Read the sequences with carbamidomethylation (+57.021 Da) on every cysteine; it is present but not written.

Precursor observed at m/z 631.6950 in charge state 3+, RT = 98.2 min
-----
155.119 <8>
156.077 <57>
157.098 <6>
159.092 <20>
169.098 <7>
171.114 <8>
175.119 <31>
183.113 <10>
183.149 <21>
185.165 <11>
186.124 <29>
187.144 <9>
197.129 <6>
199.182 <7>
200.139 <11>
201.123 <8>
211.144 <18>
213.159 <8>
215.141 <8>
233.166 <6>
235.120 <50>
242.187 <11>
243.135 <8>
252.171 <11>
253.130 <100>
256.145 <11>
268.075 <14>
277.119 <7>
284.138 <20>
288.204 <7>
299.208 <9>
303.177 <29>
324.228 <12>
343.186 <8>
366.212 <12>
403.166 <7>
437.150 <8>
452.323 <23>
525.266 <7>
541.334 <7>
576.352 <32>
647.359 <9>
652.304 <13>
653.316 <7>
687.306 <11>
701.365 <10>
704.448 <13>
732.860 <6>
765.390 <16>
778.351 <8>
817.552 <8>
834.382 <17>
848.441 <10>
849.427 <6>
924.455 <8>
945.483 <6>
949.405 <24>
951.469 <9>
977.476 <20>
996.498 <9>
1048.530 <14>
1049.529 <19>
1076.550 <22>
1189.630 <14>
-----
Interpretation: KAVLECFEVIKPILPH, probability 0.99
Mods: only the fixed ones
Molecular formula: C89H145N21O22S
Theoretical neutral mass: 1892.0594 Da
Measured neutral mass: 1892.063 Da
Termini: one end was not made by the enzyme
Peak annotations: 156.077 y1 | 253.130 y2 | 366.212 y3 | 576.352 y5 | 704.448 y6 | 200.139 b2 | 299.208 b3 | 541.334 b5 | 701.365 b6 | 848.441 b7 | 977.476 b8 | 1076.550 b9 | 1189.630 b10 | 235.120 y2-H2O | 183.113 b2-NH3 | 324.228 int. PIL | 403.166 int. LEC | 437.150 int. ECF | 452.323 int. IKPI

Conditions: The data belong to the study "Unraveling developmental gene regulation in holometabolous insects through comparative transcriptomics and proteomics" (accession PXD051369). The sample is from Bombyx mori. Experimental condition: material: whole animal; time: egg, freshly laid (white); stage: egg. Digestion: trypsin. For these measurements the instrument was Orbitrap Exploris 480 and fragmentation was done by HCD.